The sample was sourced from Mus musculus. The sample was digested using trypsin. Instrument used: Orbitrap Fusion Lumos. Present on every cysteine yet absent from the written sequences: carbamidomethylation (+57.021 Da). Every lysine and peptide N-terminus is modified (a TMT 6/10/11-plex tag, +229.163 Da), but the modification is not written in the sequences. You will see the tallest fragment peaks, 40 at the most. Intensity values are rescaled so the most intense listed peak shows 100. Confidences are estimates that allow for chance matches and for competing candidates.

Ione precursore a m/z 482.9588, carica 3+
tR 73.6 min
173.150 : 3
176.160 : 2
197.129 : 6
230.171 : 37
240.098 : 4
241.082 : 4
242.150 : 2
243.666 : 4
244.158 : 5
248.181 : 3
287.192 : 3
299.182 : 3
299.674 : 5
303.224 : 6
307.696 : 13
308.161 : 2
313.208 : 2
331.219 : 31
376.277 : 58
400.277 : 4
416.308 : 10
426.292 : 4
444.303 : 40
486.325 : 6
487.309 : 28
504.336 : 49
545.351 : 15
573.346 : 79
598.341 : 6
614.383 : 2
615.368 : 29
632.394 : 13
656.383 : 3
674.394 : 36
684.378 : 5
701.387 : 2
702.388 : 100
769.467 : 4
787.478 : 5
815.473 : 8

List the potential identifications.
TIEELQQK
Probability: 0.99

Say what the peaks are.
* 230.171 = tag ion
* 242.150 = int LQ
* 244.158 = y2-NH3 2+
* 303.224 = a1
* 331.219 = b1
* 376.277 = y1
* 416.308 = a2
* 426.292 = b2-H2O
* 444.303 = b2
* 486.325 = y2-H2O
* 487.309 = y2-NH3
* 504.336 = y2
* 545.351 = a3
* 573.346 = b3
* 614.383 = y3-H2O
* 615.368 = y3-NH3
* 632.394 = y3
* 674.394 = a4
* 684.378 = b4-H2O
* 702.388 = b4
* 787.478 = a5
* 815.473 = b5

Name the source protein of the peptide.
Keratin, type I cuticular Ha1 (Krt31, Q61765), residues 109 to 116; it is shared, with other genes numbering 6.

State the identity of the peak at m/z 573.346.
m/z 573.346 is identified as b3, representing the first 3 residues (TIE), charge 1+.